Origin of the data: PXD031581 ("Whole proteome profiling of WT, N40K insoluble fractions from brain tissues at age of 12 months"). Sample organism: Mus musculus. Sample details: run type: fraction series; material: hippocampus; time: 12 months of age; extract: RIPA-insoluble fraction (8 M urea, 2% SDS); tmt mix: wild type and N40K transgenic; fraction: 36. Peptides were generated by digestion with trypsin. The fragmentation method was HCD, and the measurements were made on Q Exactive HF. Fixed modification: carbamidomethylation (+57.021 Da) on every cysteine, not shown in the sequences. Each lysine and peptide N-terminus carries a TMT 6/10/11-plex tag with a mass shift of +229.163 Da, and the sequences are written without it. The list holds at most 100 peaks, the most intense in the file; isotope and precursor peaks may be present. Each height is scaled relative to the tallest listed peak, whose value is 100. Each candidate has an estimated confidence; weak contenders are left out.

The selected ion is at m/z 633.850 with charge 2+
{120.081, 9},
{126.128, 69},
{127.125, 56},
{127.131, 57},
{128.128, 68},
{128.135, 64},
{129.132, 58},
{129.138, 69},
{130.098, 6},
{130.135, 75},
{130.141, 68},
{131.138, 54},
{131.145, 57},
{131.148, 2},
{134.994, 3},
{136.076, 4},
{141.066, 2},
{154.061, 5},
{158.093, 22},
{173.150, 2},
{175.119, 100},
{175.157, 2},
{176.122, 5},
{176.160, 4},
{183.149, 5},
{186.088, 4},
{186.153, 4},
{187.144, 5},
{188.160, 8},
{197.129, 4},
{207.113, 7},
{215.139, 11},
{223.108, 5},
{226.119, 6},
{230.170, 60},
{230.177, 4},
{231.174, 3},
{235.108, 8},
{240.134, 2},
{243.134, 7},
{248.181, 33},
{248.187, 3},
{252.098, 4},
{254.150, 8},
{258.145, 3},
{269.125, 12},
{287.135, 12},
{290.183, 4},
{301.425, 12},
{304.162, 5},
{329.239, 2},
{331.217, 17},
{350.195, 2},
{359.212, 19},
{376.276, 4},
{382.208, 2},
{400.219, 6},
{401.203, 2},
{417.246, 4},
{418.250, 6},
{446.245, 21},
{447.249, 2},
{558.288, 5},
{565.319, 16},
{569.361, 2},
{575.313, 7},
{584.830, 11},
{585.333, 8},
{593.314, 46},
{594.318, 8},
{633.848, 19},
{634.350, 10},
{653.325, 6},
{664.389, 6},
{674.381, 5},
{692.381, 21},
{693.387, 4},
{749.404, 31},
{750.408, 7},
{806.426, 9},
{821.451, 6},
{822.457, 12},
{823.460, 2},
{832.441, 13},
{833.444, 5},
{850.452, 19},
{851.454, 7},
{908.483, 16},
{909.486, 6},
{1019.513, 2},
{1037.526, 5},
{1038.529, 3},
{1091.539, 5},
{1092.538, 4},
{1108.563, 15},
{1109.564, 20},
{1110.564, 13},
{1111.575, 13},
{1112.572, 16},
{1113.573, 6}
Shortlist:
#1 ESFVGTLER, probability 0.99
Formula: C53[13C]4H92N13[15N]O18; Monoisotopic mass: 1265.6819 Da; Bond coverage: 8 of 8; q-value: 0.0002; Protein's organism: Mus musculus; Measured neutral mass: 1265.685 Da; Stretches of unproven order: none
Peak identities:
ion	m/z
y1 +R	175.12
y2 +E	304.16
y3 +L	417.25
y5 +GT	575.31
y6 +V	674.38
y7 +F	821.45
y8 +S	908.48
b1 +E	359.21
b2 +S	446.25
b3 +F	593.31
b4 +V	692.38
b5 +G	749.40
b6 +T	850.45
y1-17	158.09
y2-17	287.14
y3-17	400.22
y5-17	558.29
b6-18	832.44
a1	331.22
a2	418.25
a3	565.32
a4	664.39
a6	822.46
parent^2	633.85
int. TL-28	187.14
int. TL-18	197.13
int. SF-28	207.11
int. TL	215.14
int. SF	235.11
int. VGT-18	240.13
int. LE	243.13
int. VGT	258.15
int. GTLE	401.20
Imm-F	120.08
intact tag	230.17
reporter ion	126.13
reporter ion	127.13
reporter ion	127.13
reporter ion	128.13
reporter ion	128.14
reporter ion	129.13
reporter ion	129.14
reporter ion	130.14
reporter ion	130.14
reporter ion	131.14
reporter ion	131.15
reporter ion	131.15
y1 iso1	176.12
intact tag iso1	231.17
b2 iso1	447.25
b3 iso1	594.32
parent^2 iso1	634.35
b4 iso1	693.39
b5 iso1	750.41
a6 iso1	823.46
b6-18 iso1	833.44
b6 iso1	851.45
y8 iso1	909.49